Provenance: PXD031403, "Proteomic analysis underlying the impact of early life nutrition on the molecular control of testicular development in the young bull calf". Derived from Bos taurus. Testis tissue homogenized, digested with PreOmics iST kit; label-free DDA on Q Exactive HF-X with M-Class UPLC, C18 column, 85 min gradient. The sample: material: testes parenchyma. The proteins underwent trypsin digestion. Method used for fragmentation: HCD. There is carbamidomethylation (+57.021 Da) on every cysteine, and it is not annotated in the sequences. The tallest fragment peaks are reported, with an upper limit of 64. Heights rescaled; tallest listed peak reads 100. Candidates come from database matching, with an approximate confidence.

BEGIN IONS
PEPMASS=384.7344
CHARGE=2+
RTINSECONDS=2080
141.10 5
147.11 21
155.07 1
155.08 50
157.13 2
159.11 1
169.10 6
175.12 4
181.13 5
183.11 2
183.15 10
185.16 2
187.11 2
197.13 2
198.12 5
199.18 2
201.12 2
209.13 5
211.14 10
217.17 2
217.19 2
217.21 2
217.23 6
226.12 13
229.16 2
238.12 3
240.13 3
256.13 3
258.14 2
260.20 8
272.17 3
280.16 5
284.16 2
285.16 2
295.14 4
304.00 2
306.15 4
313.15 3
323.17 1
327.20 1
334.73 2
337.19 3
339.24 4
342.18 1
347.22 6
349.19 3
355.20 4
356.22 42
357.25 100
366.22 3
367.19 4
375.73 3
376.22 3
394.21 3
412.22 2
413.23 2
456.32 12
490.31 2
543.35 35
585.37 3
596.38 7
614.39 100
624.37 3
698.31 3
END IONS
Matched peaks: 147.11 y1 +K | 260.20 y2 +L | 357.25 y3 +P | 456.32 y4 +V | 543.35 y5 +S | 614.39 y6 +A | 356.22 y7^2 +P | 155.08 b2 +GP | 226.12 b3 +A | 313.15 b4 +S | 412.22 b5 +V | 339.24 y3-H2O | 596.38 y6-H2O | 347.22 y7-H2O^2 | 295.14 b4-H2O | 394.21 b5-H2O | 198.12 a3 | 285.16 a4 | 375.73 p-H2O^2 | 376.22 p-NH3^2 | 141.10 int. PA-CO | 159.11 int. SV-CO | 169.10 int. PA | 183.15 int. PL-CO | 187.11 int. SV | 197.13 int. VP | 211.14 int. PL | 238.12 int. PAS-H2O | 240.13 int. ASV-H2O | 256.13 int. PAS | 258.14 int. ASV | 284.16 int. SVP | 355.20 int. PASV
Suggested sequence: GPASVPLK, 99%
PTMs: none | Molecular formula: C35H61N9O10 | Calculated mass: 767.4541 Da | Precursor mass error: +0.1 ppm | Intensity explained: 85% | Cleavages seen: 7 of 7 | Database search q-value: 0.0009 | Stretches of unproven order: none